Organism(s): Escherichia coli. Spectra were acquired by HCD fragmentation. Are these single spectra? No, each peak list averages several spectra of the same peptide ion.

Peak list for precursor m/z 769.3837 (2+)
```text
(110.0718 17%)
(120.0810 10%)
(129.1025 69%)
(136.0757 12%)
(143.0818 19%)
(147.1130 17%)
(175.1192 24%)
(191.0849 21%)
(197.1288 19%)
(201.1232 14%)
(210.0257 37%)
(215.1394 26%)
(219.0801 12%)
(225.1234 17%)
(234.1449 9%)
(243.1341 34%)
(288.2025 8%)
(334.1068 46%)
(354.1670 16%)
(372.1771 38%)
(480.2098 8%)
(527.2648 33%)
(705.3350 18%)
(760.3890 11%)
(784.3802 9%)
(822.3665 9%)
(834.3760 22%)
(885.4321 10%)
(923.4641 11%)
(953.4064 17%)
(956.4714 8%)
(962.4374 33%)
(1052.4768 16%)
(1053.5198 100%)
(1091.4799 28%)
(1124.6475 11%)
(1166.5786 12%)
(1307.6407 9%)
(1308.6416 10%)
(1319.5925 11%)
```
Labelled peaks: y_1 at 147.1130, y_2 at 234.1449, y_4 at 480.2098, y_12 at 1308.6416, y_13(2+) at 705.3350, y_1-18 at 129.1025, parent-18(2+) at 760.3890
Peptide call: KTAALVMN[+0.9840]IDDMSK
Reliability: 0.90
Other candidates: none found
PTMs: deamidation on N8
Formula: C64H112N16O23S2
Theoretical neutral mass: 1536.7528 Da
Explained intensity: 17%
Source protein: UDP-3-O-(3-hydroxymyristoyl)glucosamine N-acyltransferase (lpxD, P21645)
Protein positions: 315-328